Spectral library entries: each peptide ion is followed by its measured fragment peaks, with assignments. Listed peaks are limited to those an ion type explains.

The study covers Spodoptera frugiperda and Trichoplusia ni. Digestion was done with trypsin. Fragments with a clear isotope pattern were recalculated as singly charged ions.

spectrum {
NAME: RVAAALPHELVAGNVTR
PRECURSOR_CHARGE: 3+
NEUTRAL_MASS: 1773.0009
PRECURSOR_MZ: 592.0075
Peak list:
m/z 1774.014 (I 999) precursor
m/z 582.373 (I 834) b6
m/z 945.527 (I 775) b9
m/z 958.532 (I 608) y9
m/z 829.492 (I 575) y8
m/z 816.485 (I 465) b8
m/z 617.338 (I 411) y6
m/z 1058.613 (I 403) b10
m/z 716.405 (I 394) y7
m/z 469.288 (I 196) b5
m/z 546.298 (I 185) y5
m/z 1192.646 (I 169) y11
m/z 554.379 (I 161) a6
m/z 788.491 (I 149) a8
m/z 917.533 (I 125) a9
m/z 1157.682 (I 119) b11
m/z 1096.586 (I 83) y10 13C
m/z 235.119 (I 74) internal-PH
m/z 1095.584 (I 74) y10
m/z 1030.619 (I 63) a10
m/z 207.124 (I 58) internal-PH-28
m/z 175.119 (I 56) y1
m/z 1129.678 (I 52) a11
m/z 679.425 (I 50) b7
m/z 364.163 (I 49) internal-PHE
m/z 940.515 (I 31) y9-18
m/z 291.688 (I 28) b6^2
m/z 214.118 (I 28) internal-NV
m/z 340.218 (I 28) b7^2
}
Conf.: secure